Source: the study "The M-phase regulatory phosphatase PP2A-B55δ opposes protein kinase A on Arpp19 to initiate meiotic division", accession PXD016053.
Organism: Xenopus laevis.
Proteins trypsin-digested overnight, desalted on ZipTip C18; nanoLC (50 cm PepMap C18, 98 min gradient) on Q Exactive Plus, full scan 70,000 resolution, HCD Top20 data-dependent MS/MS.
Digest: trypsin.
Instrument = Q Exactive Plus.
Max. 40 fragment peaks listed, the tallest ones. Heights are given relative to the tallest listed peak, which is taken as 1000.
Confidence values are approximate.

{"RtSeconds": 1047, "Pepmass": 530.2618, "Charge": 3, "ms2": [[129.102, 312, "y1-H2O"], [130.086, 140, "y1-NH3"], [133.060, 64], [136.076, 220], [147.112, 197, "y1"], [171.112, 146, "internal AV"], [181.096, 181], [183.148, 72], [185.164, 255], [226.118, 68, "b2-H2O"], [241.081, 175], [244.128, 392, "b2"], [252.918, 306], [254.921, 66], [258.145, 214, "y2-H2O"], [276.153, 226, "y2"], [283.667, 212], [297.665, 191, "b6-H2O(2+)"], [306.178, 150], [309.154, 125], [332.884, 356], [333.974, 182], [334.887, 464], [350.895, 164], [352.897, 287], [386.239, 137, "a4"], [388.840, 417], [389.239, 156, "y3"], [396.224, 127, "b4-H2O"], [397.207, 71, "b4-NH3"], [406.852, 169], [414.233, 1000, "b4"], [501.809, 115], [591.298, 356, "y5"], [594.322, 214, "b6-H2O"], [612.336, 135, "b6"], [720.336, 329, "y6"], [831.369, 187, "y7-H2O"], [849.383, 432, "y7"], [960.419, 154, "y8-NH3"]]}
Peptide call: KDAVPTQEESDLEK - 0.99
Error: +0.5 ppm | Explained intensity: 57% | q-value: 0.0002 | Order taken from the database: K1-D2, A3-V4, P5-T6, S10-D11